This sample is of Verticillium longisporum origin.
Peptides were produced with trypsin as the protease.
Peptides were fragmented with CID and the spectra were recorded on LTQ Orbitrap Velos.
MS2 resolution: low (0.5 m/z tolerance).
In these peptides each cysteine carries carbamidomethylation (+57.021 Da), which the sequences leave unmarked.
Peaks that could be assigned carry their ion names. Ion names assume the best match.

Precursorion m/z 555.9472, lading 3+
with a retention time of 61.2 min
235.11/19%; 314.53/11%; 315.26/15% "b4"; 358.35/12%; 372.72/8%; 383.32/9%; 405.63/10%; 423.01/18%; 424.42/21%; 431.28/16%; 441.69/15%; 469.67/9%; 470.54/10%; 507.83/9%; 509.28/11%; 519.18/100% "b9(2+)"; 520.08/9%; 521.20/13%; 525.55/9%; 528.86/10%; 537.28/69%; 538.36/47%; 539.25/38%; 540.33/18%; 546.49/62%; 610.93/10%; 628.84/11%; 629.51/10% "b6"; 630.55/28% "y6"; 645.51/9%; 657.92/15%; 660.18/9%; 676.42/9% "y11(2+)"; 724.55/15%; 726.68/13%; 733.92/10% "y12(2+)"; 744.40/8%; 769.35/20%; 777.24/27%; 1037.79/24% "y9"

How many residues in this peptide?
Peptide length = 15 residues.

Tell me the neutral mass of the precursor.
A neutral mass of 1664.820 Da follows from (m/z − 1.00728) × 3.

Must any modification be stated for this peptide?
Negative.

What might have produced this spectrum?
GAADWQPYFDALLAK
P(correct): 99%

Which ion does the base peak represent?
That peak, m/z 519.18, is b9(2+): the first 9 residues (GAADWQPYF), charge 2+.

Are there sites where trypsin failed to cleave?
None.

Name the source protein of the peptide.
Zn(2)-C6 fungal-type domain-containing protein (BN1708_007746, A0A0G4MVX3), residues 306 to 320; number of other genes with the same peptide: 4.

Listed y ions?
y6, y9, y11 and y12.